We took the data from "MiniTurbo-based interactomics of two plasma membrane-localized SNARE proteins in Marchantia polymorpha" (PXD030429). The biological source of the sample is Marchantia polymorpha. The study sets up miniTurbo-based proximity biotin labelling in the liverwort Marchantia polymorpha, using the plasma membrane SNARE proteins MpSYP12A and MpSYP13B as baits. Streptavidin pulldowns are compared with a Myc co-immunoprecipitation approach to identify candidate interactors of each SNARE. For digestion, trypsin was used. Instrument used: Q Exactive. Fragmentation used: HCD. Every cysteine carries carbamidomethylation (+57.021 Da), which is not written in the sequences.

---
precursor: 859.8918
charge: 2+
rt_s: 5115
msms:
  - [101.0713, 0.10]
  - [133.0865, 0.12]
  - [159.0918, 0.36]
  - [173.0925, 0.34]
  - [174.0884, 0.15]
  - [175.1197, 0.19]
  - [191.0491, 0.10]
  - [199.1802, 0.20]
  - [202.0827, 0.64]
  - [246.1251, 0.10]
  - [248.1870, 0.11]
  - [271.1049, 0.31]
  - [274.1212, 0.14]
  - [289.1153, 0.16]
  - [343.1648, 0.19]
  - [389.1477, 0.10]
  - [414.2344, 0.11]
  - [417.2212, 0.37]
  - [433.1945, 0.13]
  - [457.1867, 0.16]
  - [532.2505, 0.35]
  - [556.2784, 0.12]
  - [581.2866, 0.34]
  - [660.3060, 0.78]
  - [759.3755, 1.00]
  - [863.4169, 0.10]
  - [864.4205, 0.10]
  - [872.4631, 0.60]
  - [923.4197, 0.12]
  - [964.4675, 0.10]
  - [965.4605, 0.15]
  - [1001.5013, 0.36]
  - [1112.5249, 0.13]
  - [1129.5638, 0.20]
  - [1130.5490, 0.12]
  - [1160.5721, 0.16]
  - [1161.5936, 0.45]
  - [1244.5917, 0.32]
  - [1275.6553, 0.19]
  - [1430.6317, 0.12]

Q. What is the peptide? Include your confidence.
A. NSSWDQEIVQDNQR 99%

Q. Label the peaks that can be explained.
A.
- immonium Q, 101.0713
- immonium W, 159.0918
- a(2), 174.0884
- y(1), 175.1197
- b(2), 202.0827
- internal-SW-28, 246.1251
- b(3)-18, 271.1049
- internal-SW, 274.1212
- b(3), 289.1153
- internal-VQD, 343.1648
- internal-SWD, 389.1477
- y(3), 417.2212
- b(4)-18, 457.1867
- y(4), 532.2505
- y(9)-18^2, 556.2784
- y(5), 660.3060
- y(6), 759.3755
- y(7), 872.4631
- y(8), 1001.5013
- y(9)-17, 1112.5249
- y(9), 1129.5638
- y(10), 1244.5917

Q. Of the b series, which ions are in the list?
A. b2 and b3.

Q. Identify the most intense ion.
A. The signal at m/z 759.3755 corresponds to y(6), namely the last 6 residues (VQDNQR), charge 1+.